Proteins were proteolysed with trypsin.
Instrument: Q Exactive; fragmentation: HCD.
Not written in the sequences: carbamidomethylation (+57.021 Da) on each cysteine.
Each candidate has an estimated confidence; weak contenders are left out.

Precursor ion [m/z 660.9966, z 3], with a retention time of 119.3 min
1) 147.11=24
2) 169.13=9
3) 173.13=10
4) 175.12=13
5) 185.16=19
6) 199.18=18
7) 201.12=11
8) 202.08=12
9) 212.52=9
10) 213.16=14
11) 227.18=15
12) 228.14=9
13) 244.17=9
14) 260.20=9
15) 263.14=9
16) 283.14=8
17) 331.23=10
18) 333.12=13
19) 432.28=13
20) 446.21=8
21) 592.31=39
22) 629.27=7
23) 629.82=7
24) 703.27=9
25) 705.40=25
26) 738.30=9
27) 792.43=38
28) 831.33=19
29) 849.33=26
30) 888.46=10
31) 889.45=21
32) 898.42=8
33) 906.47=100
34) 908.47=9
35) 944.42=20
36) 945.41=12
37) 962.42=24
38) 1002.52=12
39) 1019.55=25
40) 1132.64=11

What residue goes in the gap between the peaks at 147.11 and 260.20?
The gap amounts to 113.09; the matching residue is leucine or isoleucine (L/I) at residue mass 113.08.

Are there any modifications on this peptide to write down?
Yep: oxidation on M7.

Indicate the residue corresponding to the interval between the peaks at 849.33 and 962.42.
The gap equals 113.09 and corresponds to leucine or isoleucine (L/I), which has a residue mass of 113.08.

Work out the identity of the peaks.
{"147.11": "y(1)", "173.13": "int(SL-CO)", "199.18": "int(LL-CO)", "201.12": "int(SL)", "202.08": "int(NS)", "227.18": "int(LL)", "228.14": "int(LN)", "260.20": "y(2)", "331.23": "y(3)", "333.12": "int(CTA)", "432.28": "y(4)", "446.21": "int(LCTA)", "592.31": "y(5)", "703.27": "b(8)-H2O", "705.40": "y(6)", "792.43": "y(7)", "831.33": "b(9)-H2O", "849.33": "b(9)", "888.46": "y(8)-H2O", "889.45": "y(8)-NH3", "906.47": "y(8)", "944.42": "b(10)-H2O", "945.41": "b(10)-NH3", "962.42": "b(10)", "1002.52": "y(9)-NH3", "1019.55": "y(9)", "1132.64": "y(10)"}

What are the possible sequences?
AGGTGEM[+15.9949]TQLLNSLCTAIK (confidence 0.99)

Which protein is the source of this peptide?
Fructose-1,6-bisphosphatase 1 (Fbp1, P19112), residues 25 to 43.